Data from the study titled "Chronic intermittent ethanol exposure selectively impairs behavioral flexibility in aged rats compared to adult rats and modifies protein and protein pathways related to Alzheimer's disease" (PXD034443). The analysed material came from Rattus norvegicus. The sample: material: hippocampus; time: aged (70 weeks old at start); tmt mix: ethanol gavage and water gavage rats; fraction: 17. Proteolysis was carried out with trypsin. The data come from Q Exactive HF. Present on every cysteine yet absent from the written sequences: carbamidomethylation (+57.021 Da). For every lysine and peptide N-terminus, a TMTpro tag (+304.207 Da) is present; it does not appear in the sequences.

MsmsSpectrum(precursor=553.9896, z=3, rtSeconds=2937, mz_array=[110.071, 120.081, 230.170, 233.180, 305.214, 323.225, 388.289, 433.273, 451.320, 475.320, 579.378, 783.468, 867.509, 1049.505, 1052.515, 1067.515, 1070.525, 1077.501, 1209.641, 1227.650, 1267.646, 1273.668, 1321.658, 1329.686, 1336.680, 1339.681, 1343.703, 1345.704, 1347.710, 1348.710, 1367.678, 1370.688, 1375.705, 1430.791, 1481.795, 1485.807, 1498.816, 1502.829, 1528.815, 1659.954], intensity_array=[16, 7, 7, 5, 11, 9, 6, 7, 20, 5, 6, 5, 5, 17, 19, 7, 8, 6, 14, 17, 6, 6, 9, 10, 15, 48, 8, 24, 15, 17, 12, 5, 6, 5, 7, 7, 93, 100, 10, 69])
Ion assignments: -
Rank 1: no reliable match